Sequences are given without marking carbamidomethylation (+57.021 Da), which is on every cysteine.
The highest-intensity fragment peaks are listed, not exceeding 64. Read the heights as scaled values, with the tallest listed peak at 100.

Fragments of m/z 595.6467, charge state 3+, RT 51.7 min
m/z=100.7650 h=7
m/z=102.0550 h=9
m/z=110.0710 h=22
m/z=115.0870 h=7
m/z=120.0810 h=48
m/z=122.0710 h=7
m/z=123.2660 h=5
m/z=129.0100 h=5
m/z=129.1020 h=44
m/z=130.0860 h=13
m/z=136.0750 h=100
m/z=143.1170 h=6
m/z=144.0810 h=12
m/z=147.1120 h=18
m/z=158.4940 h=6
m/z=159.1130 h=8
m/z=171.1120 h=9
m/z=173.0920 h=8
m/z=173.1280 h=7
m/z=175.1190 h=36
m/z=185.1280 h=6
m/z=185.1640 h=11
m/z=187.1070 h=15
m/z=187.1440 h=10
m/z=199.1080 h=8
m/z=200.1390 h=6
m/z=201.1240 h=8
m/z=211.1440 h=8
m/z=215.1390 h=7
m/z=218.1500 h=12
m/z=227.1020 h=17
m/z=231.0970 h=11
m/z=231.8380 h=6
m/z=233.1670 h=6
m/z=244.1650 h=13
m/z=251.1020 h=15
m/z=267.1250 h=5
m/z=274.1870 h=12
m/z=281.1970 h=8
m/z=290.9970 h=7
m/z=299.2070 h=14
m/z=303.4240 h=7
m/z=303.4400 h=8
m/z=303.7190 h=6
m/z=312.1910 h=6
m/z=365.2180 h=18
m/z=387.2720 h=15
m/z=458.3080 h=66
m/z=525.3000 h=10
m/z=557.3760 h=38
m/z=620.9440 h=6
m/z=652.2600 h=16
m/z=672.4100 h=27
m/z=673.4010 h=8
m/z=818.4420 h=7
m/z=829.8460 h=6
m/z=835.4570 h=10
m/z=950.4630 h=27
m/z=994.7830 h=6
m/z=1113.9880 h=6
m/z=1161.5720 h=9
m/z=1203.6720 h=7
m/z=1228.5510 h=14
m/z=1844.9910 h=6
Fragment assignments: 175.1190: y1 +R, 274.1870: y2 +V, 387.2720: y3 +L, 458.3080: y4 +A, 557.3760: y5 +V, 672.4100: y6 +D, 299.2070: b3 +KGI, 525.3000: b5 +PE, 950.4630: b8 +FYD, 1228.5510: b10 +YD, 818.4420: y7-NH3, 281.1970: b3-H2O, 143.1170: internal-GI-CO, 171.1120: internal-GI, 185.1280: internal-AL, 199.1080: internal-PE-CO, 211.1440: internal-IP, 227.1020: internal-PE, 652.2600: internal-PEFYD, 102.0550: immonium E, 120.0810: immonium F, 136.0750: immonium Y
Hits:
1) KGIPEFYDYDVALVR [0.99]
Mods: none; Chemical formula: C84H125N19O24; Monoisotopic mass: 1783.9145 Da; Precursor mass error: +2.1 ppm; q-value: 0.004

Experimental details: Digest: trypsin. Measured on Q Exactive HF-X.